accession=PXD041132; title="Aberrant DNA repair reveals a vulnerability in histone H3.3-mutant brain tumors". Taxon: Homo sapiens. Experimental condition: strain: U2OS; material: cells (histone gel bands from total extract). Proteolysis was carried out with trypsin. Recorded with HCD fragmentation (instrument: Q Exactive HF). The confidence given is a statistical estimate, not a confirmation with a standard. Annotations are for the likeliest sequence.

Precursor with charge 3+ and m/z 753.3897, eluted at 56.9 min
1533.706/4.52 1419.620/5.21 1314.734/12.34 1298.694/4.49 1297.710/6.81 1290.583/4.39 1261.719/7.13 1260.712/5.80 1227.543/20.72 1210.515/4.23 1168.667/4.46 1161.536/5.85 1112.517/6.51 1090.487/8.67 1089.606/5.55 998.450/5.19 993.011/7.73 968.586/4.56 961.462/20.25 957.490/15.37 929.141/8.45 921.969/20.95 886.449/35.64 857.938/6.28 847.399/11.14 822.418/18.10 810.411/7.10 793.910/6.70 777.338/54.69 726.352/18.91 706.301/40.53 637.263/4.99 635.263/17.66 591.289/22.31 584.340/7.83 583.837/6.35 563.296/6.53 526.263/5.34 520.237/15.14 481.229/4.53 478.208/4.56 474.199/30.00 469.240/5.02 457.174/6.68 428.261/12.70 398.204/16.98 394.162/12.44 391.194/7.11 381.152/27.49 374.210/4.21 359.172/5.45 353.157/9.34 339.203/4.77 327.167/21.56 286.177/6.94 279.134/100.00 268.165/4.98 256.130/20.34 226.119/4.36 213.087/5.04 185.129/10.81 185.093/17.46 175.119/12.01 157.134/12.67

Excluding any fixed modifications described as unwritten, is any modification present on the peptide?
Yes; propionylation on K13.

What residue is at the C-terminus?
It is arginine (R).

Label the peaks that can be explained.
{"175.119": "y_1 +R", "391.194": "y_3 +SE", "520.237": "y_4 +E", "635.263": "y_5 +D", "706.301": "y_6 +A", "777.338": "y_7 +A", "961.462": "y_8 +K[+56.0262]", "481.229": "y_8++", "1090.487": "y_9 +E", "1161.536": "y_10 +A", "1290.583": "y_11 +E", "1419.620": "y_12 +E", "185.129": "b_2 +LA", "286.177": "b_3 +T", "968.586": "b_9", "1168.667": "b_11 +EA", "1297.710": "b_12 +E", "268.165": "b_3-H2O", "339.203": "b_4-H2O", "157.134": "a_2"}

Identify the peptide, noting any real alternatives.
LATALQKLEEAEK[+56.0262]AADESER (90%)

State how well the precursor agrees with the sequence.
That is an error of +1.5 ppm, since the calculated m/z is 753.3885.

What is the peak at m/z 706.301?
The peak at m/z 706.301 is y_6: the last 6 residues (ADESER), charge 1+.